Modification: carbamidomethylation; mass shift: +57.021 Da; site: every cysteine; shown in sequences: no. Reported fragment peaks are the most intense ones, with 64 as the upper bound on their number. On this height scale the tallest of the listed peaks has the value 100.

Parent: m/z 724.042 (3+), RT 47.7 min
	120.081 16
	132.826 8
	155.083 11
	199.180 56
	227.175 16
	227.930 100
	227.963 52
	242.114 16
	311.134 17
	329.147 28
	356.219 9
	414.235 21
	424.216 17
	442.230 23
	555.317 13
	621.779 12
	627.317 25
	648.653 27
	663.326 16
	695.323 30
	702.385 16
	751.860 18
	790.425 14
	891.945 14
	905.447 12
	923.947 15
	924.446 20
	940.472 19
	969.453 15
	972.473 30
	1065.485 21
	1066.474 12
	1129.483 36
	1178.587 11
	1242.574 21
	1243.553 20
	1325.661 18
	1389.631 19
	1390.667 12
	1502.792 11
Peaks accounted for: imm. F (120.081), a2 (199.180), b2 (227.175), PGS internal (242.114), PGSS internal (329.147), PGSSI internal (442.230), b6 (555.317), y9(2+) (621.779), y16(3+) (648.653), y10(2+) (695.323), y11(2+) (751.860), y6-CH4SO (790.425), y15-CH4SO(2+) (891.945), y7-CH4SO (905.447), y15(2+) (923.947), y15(2+)+i (924.446), y16-CH4SO(2+) (940.472), y7 (969.453), y16(2+) (972.473), y8-CH4SO (1065.485), y8 (1129.483), y9 (1242.574), y10 (1389.631)
Peptide: ILPGSSILFLCDM[Oxidation]QEKFR
Chance of being right: 0.90
Modified residues: oxidation on M13; Calculated monoisotopic mass: 2169.0962 Da; Intensity explained: 57%; Backbone bonds with an ion: 8 of 17; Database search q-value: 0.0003; Protein match: Isochorismatase domain-containing protein 2 isoform X1 (Isoc2, G5BVZ0); Residues: 11-28; Measured neutral mass: 2169.104 Da

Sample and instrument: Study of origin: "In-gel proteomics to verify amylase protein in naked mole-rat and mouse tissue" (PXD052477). The study covers Mus musculus and Heterocephalus glaber. The sample: extract: in-gel tryptic digest. The protease here was trypsin. Instrument: Orbitrap Exploris 480 (fragmentation by HCD).